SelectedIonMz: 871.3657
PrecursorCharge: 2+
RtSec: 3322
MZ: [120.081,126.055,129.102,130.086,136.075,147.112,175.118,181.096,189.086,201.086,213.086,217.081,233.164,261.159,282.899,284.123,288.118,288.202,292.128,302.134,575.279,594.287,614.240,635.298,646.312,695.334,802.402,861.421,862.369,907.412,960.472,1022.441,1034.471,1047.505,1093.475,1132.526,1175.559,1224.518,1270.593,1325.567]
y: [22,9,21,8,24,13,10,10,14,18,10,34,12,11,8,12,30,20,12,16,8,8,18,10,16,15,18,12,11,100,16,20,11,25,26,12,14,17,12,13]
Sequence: SEAETMADPDTNADFK
Probability: 99%
Mods: none; Monoisotopic mass: 1740.7149 Da; Precursor error: +1.1 ppm; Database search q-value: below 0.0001; Source protein: HEPN domain-containing protein (sacs2, A0A671Z436); Neutral mass: 1740.717 Da; Order taken from the database: S1-E2, P9-D10, N12-F15
What each peak is:
  120.081 imm. F
  129.102 y1-18
  130.086 y1-17
  147.112 y1
  189.086 a2
  201.086 int. EA
  213.086 int. DP
  217.081 b2
  284.123 int. ADP
  288.118 b3
  302.134 int. AET
  594.287 y5
  614.240 int. PDTNAD
  695.334 y6
  907.412 y8
  1022.441 y9
  1093.475 y10
  1224.518 y11
  1325.567 y12

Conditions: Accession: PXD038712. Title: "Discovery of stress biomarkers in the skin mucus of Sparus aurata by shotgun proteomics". Organism(s): Sparus aurata. The sample: material: skin mucus; treatment: hypoxia. Enzyme used for proteolysis: trypsin. Instrument of acquisition: Q Exactive.